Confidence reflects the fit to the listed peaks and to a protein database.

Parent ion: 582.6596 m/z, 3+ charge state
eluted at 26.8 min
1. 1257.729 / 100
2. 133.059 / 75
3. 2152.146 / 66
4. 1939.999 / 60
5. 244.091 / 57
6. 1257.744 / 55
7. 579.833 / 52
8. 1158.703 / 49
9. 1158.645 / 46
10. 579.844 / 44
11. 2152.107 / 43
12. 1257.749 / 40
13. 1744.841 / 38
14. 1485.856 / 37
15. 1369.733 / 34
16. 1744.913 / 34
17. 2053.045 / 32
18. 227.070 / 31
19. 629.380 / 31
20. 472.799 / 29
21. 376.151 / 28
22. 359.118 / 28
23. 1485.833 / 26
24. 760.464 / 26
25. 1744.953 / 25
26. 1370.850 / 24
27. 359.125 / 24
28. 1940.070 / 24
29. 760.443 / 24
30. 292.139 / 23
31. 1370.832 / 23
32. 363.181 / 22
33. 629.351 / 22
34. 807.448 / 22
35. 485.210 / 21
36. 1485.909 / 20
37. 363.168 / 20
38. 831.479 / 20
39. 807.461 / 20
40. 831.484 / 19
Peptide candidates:
1) GPHAGKLVAIVDVIDQN	almost certain, 99%
Mass error: +5.6 ppm
Explained intensity: 43%
Cleavages seen: 10 of 16
Protein: Large ribosomal subunit protein eL14 (RPL14, P50914)
Protein positions: 18-34
Precursor neutral mass: 1744.957 Da
Order not shown by the fragments: G1-H3, G5-V8, V11-D12
Peak annotations: 133.059 = y1, 244.091 = y2-NH3, 292.139 = b3, 359.118 = y3-NH3, 363.181 = b4, 376.151 = y3, 472.799 = b10 2+, 579.833 = b12 2+, 629.380 = b13 2+, 760.443 = b8, 807.448 = b16 2+, 831.484 = b9, 1158.645 = b12, 1257.729 = b13, 1370.832 = b14, 1485.833 = b15

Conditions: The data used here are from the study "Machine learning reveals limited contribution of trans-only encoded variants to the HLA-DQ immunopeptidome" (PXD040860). Material from Homo sapiens was analysed. The sample: run type: fraction series; strain: IHW09063; material: HLA-homozygous B lymphoblastoid cells; medium: RPMI with 15% fetal bovine serum and sodium pyruvate; extract: HLA-DQ-bound peptides (SPVL3 antibody affinity eluate); fraction: RP-HPLC fraction 23. Proteolytic digestion was not part of the sample preparation. The experiment used TripleTOF 5600 as its mass spectrometer.